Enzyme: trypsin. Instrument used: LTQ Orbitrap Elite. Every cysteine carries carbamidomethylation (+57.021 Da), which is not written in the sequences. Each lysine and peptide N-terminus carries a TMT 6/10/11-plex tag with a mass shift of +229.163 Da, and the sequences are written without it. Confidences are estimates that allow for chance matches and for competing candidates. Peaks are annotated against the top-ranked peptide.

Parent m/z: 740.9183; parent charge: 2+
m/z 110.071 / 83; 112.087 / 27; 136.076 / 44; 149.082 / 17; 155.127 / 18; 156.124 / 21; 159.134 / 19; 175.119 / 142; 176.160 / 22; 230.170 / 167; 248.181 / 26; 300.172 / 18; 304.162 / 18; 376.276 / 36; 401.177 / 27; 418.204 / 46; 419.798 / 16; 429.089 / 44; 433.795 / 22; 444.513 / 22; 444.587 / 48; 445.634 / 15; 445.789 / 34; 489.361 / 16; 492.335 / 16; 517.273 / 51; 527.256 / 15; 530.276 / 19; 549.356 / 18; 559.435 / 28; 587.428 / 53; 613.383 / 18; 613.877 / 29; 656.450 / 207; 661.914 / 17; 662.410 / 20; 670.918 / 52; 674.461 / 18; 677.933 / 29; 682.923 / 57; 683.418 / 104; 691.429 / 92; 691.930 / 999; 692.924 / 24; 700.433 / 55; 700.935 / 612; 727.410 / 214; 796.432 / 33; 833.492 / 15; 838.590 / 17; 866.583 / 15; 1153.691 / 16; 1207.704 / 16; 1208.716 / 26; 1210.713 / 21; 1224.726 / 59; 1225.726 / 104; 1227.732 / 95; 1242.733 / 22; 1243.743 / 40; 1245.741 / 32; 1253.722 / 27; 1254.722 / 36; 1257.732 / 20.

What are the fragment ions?
175.119 → y1 +R
304.162 → y2 +E
418.204 → y3 +N
517.273 → y4 +V
727.410 → y6 +PI
587.428 → b1 +K
401.177 → y3-17
796.432 → y7-98
656.450 → b2-98
866.583 → b4-98
433.795 → b4-98^2
559.435 → a1
691.930 → prec-98^2
112.087 → imm. R-17
230.170 → intact tag

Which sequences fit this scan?
KS(+79.97)PIVNER (0.99)

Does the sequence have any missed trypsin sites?
Missed cleavages: 1; C-terminal to K1.